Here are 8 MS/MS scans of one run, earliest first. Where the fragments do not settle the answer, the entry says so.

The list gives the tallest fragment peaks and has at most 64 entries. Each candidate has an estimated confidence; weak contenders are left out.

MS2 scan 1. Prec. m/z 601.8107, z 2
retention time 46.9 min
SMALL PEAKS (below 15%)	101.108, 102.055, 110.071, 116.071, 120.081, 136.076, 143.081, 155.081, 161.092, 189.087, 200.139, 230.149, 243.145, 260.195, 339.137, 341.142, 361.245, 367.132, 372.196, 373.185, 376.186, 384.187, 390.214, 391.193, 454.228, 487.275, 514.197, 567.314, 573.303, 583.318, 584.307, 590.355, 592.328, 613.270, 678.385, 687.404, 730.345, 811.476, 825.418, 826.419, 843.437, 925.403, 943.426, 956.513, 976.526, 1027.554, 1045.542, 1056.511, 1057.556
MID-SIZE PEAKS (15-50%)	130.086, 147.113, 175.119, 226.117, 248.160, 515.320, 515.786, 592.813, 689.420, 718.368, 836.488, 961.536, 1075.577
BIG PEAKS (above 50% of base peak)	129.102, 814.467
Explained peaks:
| m/z | ion |
|---|---|
| 147.113 | y1+ |
| 260.195 | y2+ |
| 361.245 | y3+ |
| 590.355 | y5+ |
| 689.420 | y6+ |
| 836.488 | y7+ |
| 487.275 | y8++ |
| 515.786 | y9++ |
| 573.303 | y10++ |
| 367.132 | b4+ |
| 514.197 | b5+ |
| 613.270 | b6+ |
| 943.426 | b9+ |
| 1056.511 | b10+ |
| 129.102 | y1-H2O+ |
| 130.086 | y1-NH3+ |
| 956.513 | y8-NH3+ |
| 925.403 | b9-H2O+ |
| 592.813 | parent-H2O++ |
| 101.108 | imm. K |
| 110.071 | imm. H |
| 120.081 | imm. F |
Shortlist:
1. GN(+0.98)GHFVTQTLK	firm
Precursor error: -1.9 ppm
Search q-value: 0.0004

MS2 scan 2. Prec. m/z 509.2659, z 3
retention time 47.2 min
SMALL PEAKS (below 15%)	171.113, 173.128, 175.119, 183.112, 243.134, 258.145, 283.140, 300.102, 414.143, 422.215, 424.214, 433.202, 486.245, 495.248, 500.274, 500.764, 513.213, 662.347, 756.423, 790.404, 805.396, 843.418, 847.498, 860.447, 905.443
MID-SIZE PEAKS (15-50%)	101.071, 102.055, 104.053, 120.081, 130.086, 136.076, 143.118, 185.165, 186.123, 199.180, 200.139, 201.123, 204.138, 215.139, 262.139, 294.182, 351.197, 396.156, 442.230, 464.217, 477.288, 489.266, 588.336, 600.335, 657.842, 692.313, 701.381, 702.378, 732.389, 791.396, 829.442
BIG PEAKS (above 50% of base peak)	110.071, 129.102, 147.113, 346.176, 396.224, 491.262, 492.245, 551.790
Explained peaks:
| m/z | ion |
|---|---|
| 147.113 | y1+ |
| 732.389 | y6+ |
| 860.447 | y7+ |
| 495.248 | y8++ |
| 551.790 | y9++ |
| 424.214 | b5+ |
| 129.102 | y1-H2O+ |
| 130.086 | y1-NH3+ |
| 258.145 | y2-H2O+ |
| 843.418 | y7-NH3+ |
| 422.215 | y7-NH3++ |
| 486.245 | y8-H2O++ |
| 396.224 | a5+ |
| 101.071 | imm. Q |
| 102.055 | imm. E |
Shortlist:
1. GGD(-18.01)VILEQAQKEEK	speculative

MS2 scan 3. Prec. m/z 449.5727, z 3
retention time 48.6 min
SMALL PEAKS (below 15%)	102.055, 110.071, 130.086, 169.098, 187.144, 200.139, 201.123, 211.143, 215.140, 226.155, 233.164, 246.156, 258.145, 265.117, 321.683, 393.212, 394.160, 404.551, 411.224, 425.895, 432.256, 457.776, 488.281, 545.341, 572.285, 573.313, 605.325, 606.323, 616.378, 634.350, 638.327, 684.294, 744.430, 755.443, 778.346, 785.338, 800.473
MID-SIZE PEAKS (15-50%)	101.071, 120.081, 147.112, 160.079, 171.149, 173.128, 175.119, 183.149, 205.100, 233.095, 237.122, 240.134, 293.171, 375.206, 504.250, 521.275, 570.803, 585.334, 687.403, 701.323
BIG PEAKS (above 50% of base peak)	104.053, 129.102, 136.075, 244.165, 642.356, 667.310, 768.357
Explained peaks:
| m/z | ion |
|---|---|
| 175.119 | y1+ |
| 432.256 | y3+ |
| 545.341 | y4+ |
| 616.378 | y5+ |
| 744.430 | y6+ |
| 457.776 | y8++ |
| 425.895 | y11+++ |
| 785.338 | b8-NH3+ |
| 101.071 | imm. Q |
| 102.055 | imm. E |
| 136.075 | imm. Y |
Shortlist:
1. AYTD(-18.01)AVQAIKER	speculative
2. AYT(-18.01)DAVQAIKER	speculative
Positional isomers that this scan does not fully resolve.

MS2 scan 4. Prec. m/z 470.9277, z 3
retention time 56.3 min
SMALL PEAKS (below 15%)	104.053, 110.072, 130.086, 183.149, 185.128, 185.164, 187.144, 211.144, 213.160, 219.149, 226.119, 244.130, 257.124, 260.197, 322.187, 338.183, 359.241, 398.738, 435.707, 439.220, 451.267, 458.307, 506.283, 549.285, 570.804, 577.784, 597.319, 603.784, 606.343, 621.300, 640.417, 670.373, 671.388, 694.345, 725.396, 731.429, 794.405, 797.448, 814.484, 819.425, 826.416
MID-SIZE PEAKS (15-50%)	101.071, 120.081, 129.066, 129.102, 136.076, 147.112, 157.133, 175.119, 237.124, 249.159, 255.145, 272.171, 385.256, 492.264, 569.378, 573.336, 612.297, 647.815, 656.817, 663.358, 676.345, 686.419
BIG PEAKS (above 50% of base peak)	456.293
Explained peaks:
| m/z | ion |
|---|---|
| 147.112 | y1+ |
| 260.197 | y2+ |
| 506.283 | y9++ |
| 606.343 | y11++ |
| 670.373 | y13++ |
| 129.066 | b2+ |
| 129.102 | y1-H2O+ |
| 130.086 | y1-NH3+ |
| 101.071 | a2+ |
| 110.072 | imm. H |
| 120.081 | imm. F |
Shortlist:
1. AGAVTPLT(-18.01)HSSFLK	speculative
2. AGAVTPLTHS(-18.01)SFLK	speculative
3. AGAVTPLTHSS(-18.01)FLK	speculative
4. AGAVT(-18.01)PLTHSSFLK	speculative
Positional isomers that this scan does not fully resolve.

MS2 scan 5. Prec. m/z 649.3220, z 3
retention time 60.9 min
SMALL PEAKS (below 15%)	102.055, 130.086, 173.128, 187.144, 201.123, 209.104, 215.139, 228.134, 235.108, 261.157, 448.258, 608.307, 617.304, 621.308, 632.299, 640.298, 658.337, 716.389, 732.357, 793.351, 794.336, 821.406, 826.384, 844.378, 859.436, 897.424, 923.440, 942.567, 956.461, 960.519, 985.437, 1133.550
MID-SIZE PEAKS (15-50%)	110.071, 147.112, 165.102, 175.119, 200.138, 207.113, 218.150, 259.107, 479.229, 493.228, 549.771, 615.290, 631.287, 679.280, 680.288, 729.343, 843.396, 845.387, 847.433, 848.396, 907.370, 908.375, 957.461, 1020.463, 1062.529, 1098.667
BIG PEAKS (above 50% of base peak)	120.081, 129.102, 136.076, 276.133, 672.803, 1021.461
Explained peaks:
| m/z | ion |
|---|---|
| 147.112 | y1+ |
| 261.157 | y2+ |
| 716.389 | y6+ |
| 847.433 | y7+ |
| 960.519 | y8+ |
| 923.440 | y15++ |
| 848.396 | b7+ |
| 985.437 | b8+ |
| 493.228 | b8++ |
| 549.771 | b9++ |
| 615.290 | b10++ |
| 672.803 | b11++ |
| 729.343 | b12++ |
| 129.102 | y1-H2O+ |
| 130.086 | y1-NH3+ |
| 102.055 | imm. E |
| 110.071 | imm. H |
| 136.076 | imm. Y |
Shortlist:
1. VYARDNEHLMDLLNNK selected as M+1	firm
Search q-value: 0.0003
Protein: AsnC family transcriptional regulator (DW712_13060, A0A139LJE5)

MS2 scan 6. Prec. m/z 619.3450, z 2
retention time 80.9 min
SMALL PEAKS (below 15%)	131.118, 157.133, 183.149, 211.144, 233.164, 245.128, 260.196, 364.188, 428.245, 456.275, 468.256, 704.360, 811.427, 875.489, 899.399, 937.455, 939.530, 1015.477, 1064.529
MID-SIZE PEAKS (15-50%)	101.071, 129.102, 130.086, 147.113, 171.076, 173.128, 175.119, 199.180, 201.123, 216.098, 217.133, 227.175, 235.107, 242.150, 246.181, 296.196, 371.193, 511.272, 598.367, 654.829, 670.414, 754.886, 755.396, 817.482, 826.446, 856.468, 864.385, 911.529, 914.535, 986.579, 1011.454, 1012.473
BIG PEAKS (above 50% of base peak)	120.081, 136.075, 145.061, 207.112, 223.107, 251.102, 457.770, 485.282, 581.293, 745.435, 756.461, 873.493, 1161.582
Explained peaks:
| m/z | ion |
|---|---|
| 175.119 | y1+ |
| 485.282 | y4+ |
| 598.367 | y5+ |
| 745.435 | y6+ |
| 873.493 | y7+ |
| 986.579 | y8+ |
| 251.102 | b2+ |
| 364.188 | b3+ |
| 468.256 | y4-NH3+ |
| 856.468 | y7-NH3+ |
| 223.107 | a2+ |
| 101.071 | imm. Q |
| 120.081 | imm. F |
| 136.075 | imm. Y |
Shortlist:
1. SYIQFIPNVR selected as M+1	firm
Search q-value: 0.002

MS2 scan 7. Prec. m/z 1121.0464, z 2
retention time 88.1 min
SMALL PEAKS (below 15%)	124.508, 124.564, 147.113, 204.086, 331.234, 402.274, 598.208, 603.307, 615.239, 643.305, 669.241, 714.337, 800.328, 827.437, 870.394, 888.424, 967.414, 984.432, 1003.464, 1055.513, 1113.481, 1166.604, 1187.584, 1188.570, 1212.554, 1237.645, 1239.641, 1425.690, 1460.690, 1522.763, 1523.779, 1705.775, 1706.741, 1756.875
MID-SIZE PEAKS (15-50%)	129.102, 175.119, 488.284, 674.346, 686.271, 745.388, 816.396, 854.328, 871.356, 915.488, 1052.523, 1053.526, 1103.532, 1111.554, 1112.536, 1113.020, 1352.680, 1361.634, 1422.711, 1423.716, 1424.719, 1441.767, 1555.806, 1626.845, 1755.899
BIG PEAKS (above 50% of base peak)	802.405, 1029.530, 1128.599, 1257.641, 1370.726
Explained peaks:
| m/z | ion |
|---|---|
| 175.119 | y1+ |
| 488.284 | y4+ |
| 603.307 | y5+ |
| 674.346 | y6+ |
| 745.388 | y7+ |
| 802.405 | y8+ |
| 915.488 | y9+ |
| 1029.530 | y10+ |
| 1128.599 | y11+ |
| 1257.641 | y12+ |
| 1370.726 | y13+ |
| 1441.767 | y14+ |
| 1555.806 | y15+ |
| 1626.845 | y16+ |
| 1755.899 | y17+ |
| 615.239 | b6+ |
| 686.271 | b7+ |
| 871.356 | b9+ |
| 984.432 | b10+ |
| 1113.481 | b11+ |
| 1212.554 | b12+ |
| 1239.641 | y12-H2O+ |
| 1055.513 | y21-NH3++ |
| 598.208 | b6-NH3+ |
| 669.241 | b7-NH3+ |
| 854.328 | b9-NH3+ |
| 967.414 | b10-NH3+ |
| 1112.536 | parent-NH3++ |
Shortlist:
1. NAN(+0.98)GQEANALEVNLGAADELAR	good
2. N(+0.98)ANGQEANALEVNLGAADELAR	speculative
Positional isomers that this scan does not fully resolve.
Precursor error: +5.1 ppm
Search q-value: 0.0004
Protein: Ribonuclease E/G (DW712_02115, A0A139LSF9)

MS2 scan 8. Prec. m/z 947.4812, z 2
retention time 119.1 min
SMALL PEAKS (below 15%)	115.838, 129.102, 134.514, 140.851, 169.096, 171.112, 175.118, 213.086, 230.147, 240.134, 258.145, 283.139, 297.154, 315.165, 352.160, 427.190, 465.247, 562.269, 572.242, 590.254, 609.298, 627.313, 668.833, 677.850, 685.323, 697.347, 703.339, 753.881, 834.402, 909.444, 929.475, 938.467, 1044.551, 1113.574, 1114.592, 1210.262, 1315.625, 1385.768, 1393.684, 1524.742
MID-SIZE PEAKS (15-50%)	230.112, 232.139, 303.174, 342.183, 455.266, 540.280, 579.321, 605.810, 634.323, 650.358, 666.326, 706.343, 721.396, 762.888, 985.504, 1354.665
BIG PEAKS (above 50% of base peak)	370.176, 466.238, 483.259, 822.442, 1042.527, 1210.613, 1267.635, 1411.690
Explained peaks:
| m/z | ion |
|---|---|
| 175.118 | y1+ |
| 232.139 | y2+ |
| 303.174 | y3+ |
| 466.238 | y4+ |
| 579.321 | y5+ |
| 650.358 | y6+ |
| 721.396 | y7+ |
| 822.442 | y8+ |
| 985.504 | y9+ |
| 1042.527 | y10+ |
| 1210.613 | y12+ |
| 605.810 | y12++ |
| 1267.635 | y13+ |
| 634.323 | y13++ |
| 1354.665 | y14+ |
| 1411.690 | y15+ |
| 706.343 | y15++ |
| 762.888 | y16++ |
| 370.176 | b3+ |
| 483.259 | b4+ |
| 540.280 | b5+ |
| 627.313 | b6+ |
| 909.444 | b10+ |
| 1315.625 | b14+ |
| 668.833 | y14-H2O++ |
| 1393.684 | y15-H2O+ |
| 697.347 | y15-H2O++ |
| 753.881 | y16-H2O++ |
| 465.247 | b4-H2O+ |
| 609.298 | b6-H2O+ |
| 666.326 | b7-H2O+ |
| 342.183 | a3+ |
| 455.266 | a4+ |
| 938.467 | parent-H2O++ |
| 169.096 | int PA |
| 171.112 | int IG |
| 240.134 | int IGS-H2O |
| 258.145 | int IGS |
| 283.139 | int GPAG |
| 315.165 | int IGSG |
Shortlist:
1. C(+39.99)LIIGSGPAGYTAAIYAGR	fair

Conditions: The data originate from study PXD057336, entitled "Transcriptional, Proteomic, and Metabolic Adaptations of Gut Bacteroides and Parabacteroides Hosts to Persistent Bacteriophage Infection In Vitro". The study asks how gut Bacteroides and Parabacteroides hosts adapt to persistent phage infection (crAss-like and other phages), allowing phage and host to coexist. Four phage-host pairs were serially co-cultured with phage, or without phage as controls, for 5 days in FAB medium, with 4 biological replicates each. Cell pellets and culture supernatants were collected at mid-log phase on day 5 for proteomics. Proteolytic enzyme: trypsin. Tandem mass spectra were obtained on Orbitrap Exploris 480 by means of HCD fragmentation.